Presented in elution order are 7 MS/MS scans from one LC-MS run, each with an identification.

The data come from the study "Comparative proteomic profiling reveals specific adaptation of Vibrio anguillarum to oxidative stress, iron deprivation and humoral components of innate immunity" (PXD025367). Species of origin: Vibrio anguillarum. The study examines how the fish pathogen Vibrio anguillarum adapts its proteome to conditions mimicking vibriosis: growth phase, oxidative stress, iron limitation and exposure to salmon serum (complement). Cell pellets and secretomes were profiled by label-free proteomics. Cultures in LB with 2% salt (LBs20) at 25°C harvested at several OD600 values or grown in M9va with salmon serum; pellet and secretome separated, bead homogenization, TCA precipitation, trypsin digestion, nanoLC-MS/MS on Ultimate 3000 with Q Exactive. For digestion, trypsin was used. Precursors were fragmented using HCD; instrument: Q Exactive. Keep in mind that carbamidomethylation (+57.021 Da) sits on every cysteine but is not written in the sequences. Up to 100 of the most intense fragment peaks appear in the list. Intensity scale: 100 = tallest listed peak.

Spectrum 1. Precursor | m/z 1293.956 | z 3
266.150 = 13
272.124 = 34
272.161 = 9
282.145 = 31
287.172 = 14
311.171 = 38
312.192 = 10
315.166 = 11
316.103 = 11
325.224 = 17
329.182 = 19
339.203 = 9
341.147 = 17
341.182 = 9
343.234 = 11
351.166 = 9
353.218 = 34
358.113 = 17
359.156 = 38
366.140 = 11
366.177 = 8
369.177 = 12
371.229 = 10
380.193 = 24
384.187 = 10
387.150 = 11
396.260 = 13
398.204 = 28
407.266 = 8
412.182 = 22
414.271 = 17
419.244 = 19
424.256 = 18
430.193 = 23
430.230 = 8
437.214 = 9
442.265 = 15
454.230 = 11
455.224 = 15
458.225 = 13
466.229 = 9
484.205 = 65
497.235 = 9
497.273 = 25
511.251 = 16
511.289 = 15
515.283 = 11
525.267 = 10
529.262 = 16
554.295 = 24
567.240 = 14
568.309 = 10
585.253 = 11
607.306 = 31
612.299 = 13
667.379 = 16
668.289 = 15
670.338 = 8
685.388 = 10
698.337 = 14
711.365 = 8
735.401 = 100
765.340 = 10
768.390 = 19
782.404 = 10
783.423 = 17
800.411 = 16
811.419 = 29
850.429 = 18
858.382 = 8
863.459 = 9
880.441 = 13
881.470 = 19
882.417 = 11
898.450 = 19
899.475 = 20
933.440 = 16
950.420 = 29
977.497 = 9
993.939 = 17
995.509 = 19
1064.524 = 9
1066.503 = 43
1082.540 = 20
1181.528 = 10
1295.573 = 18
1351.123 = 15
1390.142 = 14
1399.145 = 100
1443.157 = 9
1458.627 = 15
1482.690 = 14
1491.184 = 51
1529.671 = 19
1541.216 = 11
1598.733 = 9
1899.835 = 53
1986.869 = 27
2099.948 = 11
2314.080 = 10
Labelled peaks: y3 +MIR 419.244, y5 +GM 607.306, y6 +K 735.401, y7 +D 850.429, y9 +SE 1066.503, y10 +D 1181.528, y11 +N 1295.573, y12 +Y 1458.627, y13 +A 1529.671, y13²⁺ 765.340, y14²⁺ +W 858.382, y16 +PS 1899.835, y16²⁺ 950.420, y17 +S 1986.869, y17²⁺ 993.939, y18 +L 2099.948, y20 +TL 2314.080, y25²⁺ 1399.145, y27²⁺ +PS 1491.184, b4 371.229, b5 +A 442.265, b8 +SGV 685.388, b9 +D 800.411, b10 +V 899.475, y25-H2O²⁺ 1390.142, b4-H2O 353.218, b5-H2O 424.256, b6-H2O 511.289, b7-H2O 568.309, b8-H2O 667.379, b9-H2O 782.404, b10-H2O 881.470, a4 343.234, a5 414.271, internal-GVD 272.124, internal-SIA 272.161, internal-PSP 282.145, internal-ASGV 315.166, internal-IASG 329.182, internal-SGVD 359.156, internal-SPPS 369.177, internal-PSSD 387.150, internal-EDKG 430.193, internal-PSPPS 466.229, internal-PPSSD 484.205, internal-PPSSDT 585.253
Peptide call: GLSIASGVDVPSPPSSDTLLSPSWAYNDSEDKGMMIR (confident)
Mods: none
Share of listed intensity explained: 59%
Residues whose order the peaks leave open: G1-I4, S6-V8, P11-S12, P13-D17, T18-L19, P22-S23, S29-E30, G33-M34, M35-R37

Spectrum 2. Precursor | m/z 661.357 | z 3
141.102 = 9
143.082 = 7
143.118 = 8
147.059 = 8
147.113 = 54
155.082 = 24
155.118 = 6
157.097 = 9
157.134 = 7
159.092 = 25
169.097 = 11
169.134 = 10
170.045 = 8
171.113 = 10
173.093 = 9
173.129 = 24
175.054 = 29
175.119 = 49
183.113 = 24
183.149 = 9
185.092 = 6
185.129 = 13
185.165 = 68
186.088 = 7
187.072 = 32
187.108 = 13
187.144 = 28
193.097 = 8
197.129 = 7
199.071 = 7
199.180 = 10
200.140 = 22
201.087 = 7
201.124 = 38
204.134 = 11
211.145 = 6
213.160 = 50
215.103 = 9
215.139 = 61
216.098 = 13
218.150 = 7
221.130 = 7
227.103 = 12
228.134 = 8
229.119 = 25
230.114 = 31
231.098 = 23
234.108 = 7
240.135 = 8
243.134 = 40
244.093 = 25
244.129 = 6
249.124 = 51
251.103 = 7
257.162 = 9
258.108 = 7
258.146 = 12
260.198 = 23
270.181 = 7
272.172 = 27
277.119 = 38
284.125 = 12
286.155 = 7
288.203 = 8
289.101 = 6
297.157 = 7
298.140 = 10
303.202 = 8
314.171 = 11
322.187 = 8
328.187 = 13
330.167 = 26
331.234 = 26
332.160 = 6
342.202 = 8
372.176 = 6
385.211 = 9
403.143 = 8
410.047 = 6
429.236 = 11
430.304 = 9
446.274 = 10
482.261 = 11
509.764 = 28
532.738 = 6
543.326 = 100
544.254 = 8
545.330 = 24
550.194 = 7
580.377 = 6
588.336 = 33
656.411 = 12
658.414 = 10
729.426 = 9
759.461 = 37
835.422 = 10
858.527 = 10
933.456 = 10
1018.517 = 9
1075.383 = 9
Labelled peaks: y1 +K 147.113, y2 +A 218.150, y3 +L 331.234, y4 +V 430.304, y5 +D 545.330, y6 +L 658.414, y7 +T 759.461, y8 +V 858.527, b2 +FE 277.119, y2-H2O 200.140, y2-NH3 201.124, a2 249.124
Peptide call: FEFTTQAGELVTLDVLAK (confident)
Mods: none
Share of listed intensity explained: 19%
Residues whose order the peaks leave open: F1-E2, F3-L10

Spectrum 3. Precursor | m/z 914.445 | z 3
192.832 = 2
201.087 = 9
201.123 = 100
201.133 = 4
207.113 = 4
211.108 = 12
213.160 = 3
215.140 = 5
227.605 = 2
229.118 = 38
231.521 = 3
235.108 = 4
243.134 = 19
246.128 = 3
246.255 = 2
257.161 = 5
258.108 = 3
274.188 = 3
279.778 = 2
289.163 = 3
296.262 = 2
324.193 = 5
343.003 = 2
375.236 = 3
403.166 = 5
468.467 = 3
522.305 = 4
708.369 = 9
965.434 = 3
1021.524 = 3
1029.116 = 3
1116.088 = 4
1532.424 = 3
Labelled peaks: y2 +VR 274.188, y3 +T 375.236, y4 +F 522.305, y6 +AD 708.369, y9 +AEI 1021.524, b2 +EV 229.118, y2-NH3 257.161, b2-H2O 211.108, b3-H2O 324.193, a2 201.123, internal-AE 201.087, internal-YA-CO 207.113, internal-VL 213.160, internal-LE-CO 215.140, internal-YA 235.108, internal-LE 243.134, internal-LEC 403.166
Peptide call: EVLECLADERNDLYAEIADFTVR (fairly confident)
Mods: only the fixed ones
Share of listed intensity explained: 84%
Residues whose order the peaks leave open: E1-V2, L3-Y14, A15-I17, A18-D19, V22-R23

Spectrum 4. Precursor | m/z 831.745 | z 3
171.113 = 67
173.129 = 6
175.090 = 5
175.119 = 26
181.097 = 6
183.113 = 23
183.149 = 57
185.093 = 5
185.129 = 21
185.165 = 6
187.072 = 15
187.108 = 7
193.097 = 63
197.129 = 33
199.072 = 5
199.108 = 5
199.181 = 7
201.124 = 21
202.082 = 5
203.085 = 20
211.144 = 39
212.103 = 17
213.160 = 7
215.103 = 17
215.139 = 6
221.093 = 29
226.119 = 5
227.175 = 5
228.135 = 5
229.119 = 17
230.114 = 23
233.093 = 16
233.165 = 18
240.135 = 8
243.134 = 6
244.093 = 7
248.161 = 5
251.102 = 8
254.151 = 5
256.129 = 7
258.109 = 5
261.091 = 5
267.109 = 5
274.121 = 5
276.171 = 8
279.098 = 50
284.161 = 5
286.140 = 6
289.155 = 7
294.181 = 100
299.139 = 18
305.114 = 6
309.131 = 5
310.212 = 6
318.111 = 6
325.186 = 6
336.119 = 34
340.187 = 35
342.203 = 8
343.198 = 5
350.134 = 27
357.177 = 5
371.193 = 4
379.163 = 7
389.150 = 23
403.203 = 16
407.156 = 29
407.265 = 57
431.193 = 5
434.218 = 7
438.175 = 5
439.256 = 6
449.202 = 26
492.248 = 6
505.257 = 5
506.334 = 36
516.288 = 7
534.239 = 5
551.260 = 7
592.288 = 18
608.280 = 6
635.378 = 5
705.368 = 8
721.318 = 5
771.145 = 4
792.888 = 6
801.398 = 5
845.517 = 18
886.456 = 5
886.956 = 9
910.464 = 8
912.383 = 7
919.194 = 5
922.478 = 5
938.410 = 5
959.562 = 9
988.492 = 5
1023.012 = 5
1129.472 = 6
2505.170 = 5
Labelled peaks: y2 +FK 294.181, y3 +L 407.265, y4 +V 506.334, y5 +E 635.378, y7 +PL 845.517, y8 +N 959.562, y13²⁺ 801.398, y15²⁺ +LG 886.456, y18²⁺ +AMA 1023.012, b2 +IG 171.113, b4 +YD 449.202, y2-H2O 276.171, y13-NH3²⁺ 792.888, b4-H2O 431.193, internal-AMA 274.121, internal-GNH 309.131, internal-DAM 318.111, internal-NPL 325.186, internal-GYD 336.119, internal-PLE 340.187, internal-LEV 342.203, internal-YDA 350.134, internal-DAMA 389.150, internal-GYDA 407.156, internal-GNHE 438.175, internal-PLEV 439.256, y15²⁺ iso1 886.956
Peptide call: IGYDAMALGNHEFDNPLEVLFK (fairly confident)
Mods: none
Share of listed intensity explained: 39%
Residues whose order the peaks leave open: I1-G2, Y3-D4, A5-A7, L8-G9, N10-D14, P16-L17, F21-K22

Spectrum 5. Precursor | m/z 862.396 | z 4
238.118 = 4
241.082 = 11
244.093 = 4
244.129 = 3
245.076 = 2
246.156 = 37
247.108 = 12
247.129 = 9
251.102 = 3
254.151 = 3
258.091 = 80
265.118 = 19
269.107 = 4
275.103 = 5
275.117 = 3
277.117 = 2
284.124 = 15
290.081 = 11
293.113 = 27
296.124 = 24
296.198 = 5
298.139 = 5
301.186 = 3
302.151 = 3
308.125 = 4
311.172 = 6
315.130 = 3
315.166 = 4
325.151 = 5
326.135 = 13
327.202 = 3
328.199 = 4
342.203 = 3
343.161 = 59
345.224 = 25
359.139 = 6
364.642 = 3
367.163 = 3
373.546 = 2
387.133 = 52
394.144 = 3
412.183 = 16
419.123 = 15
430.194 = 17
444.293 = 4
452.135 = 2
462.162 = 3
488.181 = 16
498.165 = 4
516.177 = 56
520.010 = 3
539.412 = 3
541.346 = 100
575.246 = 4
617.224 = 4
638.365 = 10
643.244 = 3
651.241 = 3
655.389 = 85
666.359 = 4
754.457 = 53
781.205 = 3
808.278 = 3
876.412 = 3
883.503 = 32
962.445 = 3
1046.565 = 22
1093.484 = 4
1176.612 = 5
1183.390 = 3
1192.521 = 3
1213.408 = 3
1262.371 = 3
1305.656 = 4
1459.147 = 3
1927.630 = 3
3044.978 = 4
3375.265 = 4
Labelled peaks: y2 +AR 246.156, y3 +V 345.224, y4 +V 444.293, y5 +P 541.346, y6 +N 655.389, y6²⁺ 328.199, y7 +V 754.457, y8 +E 883.503, y9 +Y 1046.565, b3 +NDL 343.161, b4 +S 430.194, y6-NH3 638.365, b3-H2O 325.151, b3-NH3 326.135, b4-H2O 412.183, b5-H2O 575.246, a3 315.166, internal-EN 244.093, internal-SY 251.102, internal-PC 258.091, internal-EY-CO 265.118, internal-HM 269.107, internal-EY-H2O 275.103, internal-CE 290.081, internal-EY 293.113, internal-PVV 296.198, internal-VNP 311.172, internal-AEN 315.130, internal-TPC 359.139, internal-PCE 387.133, internal-CEE 419.123, internal-TPCE 488.181, internal-PCEE 516.177, internal-PCEEYE 808.278
Peptide call: NDLSYAENFLHMMFATPCEEYEVNPVVAR (fairly confident)
Mods: only the fixed ones
Share of listed intensity explained: 80%
Residues whose order the peaks leave open: N1-L3, Y5-E20, A28-R29

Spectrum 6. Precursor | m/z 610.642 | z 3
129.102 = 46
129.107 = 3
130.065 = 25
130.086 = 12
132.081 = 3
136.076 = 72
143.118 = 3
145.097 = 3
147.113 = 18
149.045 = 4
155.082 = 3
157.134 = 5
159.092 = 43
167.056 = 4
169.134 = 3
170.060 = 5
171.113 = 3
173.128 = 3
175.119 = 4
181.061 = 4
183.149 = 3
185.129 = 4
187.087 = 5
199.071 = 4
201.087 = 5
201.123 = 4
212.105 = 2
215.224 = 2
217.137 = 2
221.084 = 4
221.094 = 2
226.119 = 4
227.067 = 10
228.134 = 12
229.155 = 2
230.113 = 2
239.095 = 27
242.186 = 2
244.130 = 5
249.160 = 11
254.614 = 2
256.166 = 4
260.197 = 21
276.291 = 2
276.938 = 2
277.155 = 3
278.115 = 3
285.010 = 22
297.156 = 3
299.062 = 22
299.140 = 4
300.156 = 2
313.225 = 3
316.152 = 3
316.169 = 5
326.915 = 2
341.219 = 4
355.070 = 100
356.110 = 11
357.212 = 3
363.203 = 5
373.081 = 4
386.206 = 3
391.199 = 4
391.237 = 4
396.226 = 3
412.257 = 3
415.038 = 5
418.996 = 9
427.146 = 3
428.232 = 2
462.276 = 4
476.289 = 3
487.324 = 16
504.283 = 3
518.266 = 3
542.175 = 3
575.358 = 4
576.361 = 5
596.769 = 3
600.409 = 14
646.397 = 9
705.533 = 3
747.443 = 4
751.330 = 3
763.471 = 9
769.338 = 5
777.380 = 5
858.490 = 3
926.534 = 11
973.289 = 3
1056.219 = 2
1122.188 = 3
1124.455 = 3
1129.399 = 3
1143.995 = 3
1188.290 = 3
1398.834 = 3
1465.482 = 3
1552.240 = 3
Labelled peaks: y1 +K 147.113, y2 +L 260.197, y3 +M 391.237, y4 +A 462.276, y5 +L 575.358, y6 +A 646.397, y7 +T 747.443, b2 +(-17.03)-QD 227.067, b3 +E 356.110, b4 +A 427.146, b5 +D 542.175, b7 +KV 769.338, y1-H2O 129.102, y1-NH3 130.086, y2-H2O 242.186, b7-H2O 751.330, a2 199.071, internal-ALA 256.166, internal-LAM 316.169, internal-TALA 357.212, Imm-W 159.092
Peptide call: (-17.03)-QDEADKVWQTALAMLK (confident)
Mods: cyclisation to pyroglutamate on the N-terminus
Share of listed intensity explained: 28%
Residues whose order the peaks leave open: Q1-D2, K6-V7, W8-Q9

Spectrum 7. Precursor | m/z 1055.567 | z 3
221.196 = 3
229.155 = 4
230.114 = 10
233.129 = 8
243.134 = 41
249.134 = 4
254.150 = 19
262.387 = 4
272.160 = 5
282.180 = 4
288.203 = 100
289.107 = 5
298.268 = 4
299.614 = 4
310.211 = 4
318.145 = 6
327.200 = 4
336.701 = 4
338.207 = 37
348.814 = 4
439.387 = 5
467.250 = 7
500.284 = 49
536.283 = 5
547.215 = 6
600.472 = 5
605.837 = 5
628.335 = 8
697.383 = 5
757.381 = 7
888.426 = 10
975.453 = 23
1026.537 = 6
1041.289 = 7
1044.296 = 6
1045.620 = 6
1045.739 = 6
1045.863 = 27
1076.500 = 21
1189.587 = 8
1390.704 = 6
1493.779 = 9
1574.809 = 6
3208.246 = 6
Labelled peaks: y2 +LR 288.203, y4 +PD 500.284, y5 +Q 628.335, y6 +E 757.381, y7 +M 888.426, y8 +S 975.453, y9 +T 1076.500, y10 +L 1189.587, b3 +(-17.03)-QIL 338.207, b4 +E 467.250, a3 310.211, internal-LE 243.134, internal-AVT-H2O 254.150, internal-AVT 272.160, internal-PYG 318.145, internal-PYGND 547.215
Peptide call: (-17.03)-QILEPYGNDRPLLIAVTVLTSMEQPDLR (fairly confident)
Mods: cyclisation to pyroglutamate on the N-terminus
Share of listed intensity explained: 67%
Residues whose order the peaks leave open: Q1-L3, P5-V18, P25-D26, L27-R28